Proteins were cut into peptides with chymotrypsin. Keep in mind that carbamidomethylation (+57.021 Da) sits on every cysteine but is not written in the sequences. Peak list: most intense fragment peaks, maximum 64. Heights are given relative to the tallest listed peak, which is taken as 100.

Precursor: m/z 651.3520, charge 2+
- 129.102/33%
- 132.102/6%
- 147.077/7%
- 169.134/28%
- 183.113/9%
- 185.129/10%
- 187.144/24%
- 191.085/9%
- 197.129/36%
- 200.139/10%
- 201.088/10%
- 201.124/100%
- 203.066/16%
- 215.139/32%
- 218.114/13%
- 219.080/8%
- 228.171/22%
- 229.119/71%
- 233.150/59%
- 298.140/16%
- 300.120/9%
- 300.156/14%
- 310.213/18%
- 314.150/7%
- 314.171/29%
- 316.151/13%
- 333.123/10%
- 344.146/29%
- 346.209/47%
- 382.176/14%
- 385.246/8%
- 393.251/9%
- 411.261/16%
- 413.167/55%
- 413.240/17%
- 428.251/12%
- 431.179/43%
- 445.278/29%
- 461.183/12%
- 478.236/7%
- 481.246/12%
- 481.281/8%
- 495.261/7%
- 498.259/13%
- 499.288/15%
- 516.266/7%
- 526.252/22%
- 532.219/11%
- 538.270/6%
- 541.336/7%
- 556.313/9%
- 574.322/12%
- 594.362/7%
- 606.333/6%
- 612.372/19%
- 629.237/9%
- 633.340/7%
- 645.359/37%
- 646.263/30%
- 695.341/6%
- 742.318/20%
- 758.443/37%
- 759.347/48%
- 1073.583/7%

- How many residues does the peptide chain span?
  Number of residues: 12.

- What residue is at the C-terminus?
  Glutamine, written Q.

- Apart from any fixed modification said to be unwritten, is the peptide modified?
  No, none.

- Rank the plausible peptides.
  DLDSIIAEVKAQ (confidence 99%)

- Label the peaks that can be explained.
  y1: 147.077
y2: 218.114
y3: 346.209
y4: 445.278
y5: 574.322
y6: 645.359
y7: 758.443
y10: 1073.583
b2: 229.119
b3: 344.146
b4: 431.179
y2-NH3: 201.088
y4-NH3: 428.251
y5-H2O: 556.313
b4-H2O: 413.167
b5-H2O: 526.252
a2: 201.124
a3: 316.151
internal-IA: 185.129
internal-KA: 200.139
internal-DS: 203.066
internal-VK: 228.171
internal-AEV: 300.156
internal-IAE: 314.171
internal-SIIA: 385.246
internal-IAEV: 413.240

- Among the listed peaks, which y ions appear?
  y1, y2, y3, y4, y5, y6, y7 and y10.

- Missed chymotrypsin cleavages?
  The peptide has 1, after L2.

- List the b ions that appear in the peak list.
  b2, b3 and b4.

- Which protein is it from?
  Keratin, type II cytoskeletal 5 (KRT5, P13647, Homo sapiens), residues 334 to 345; number of other genes with the same peptide: 4.